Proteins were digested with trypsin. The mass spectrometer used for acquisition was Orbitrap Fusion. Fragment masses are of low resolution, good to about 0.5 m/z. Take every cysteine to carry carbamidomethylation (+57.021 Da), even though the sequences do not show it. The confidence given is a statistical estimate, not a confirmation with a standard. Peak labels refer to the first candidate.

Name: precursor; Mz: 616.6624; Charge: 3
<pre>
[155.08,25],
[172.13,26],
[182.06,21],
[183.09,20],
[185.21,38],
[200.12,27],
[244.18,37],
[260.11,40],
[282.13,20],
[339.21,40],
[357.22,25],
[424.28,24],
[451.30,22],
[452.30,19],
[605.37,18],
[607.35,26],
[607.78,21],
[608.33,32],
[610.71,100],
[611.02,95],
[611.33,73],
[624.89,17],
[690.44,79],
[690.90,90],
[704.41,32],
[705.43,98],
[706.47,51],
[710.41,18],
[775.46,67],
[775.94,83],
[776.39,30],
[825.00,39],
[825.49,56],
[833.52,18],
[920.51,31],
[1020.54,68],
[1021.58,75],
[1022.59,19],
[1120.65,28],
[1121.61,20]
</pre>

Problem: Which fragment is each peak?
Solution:
- y2, 244.18
- y5, 608.33
- y6, 705.43
- y7, 833.52
- y8, 920.51
- y9, 1021.58
- y10, 1120.65
- y11^2, 624.89
- y12^2, 690.44
- y14^2, 775.46
- y15^2, 825.00
- b2, 200.12
- b2-18, 182.06
- b3-17, 282.13
- b4-17, 339.21
- b5-18, 451.30
- b7-18, 710.41
- a2, 172.13
- precursor-18^3, 610.71
- y6 isotope, 706.47
- y9 isotope, 1022.59
- y10 isotope, 1121.61

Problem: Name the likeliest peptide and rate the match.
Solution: {"QAVGIMQVTSKPYSNPK": 0.99}

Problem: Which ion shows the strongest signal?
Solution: The identity of the m/z 610.71 peak is precursor-18^3: the whole peptide after loss of water.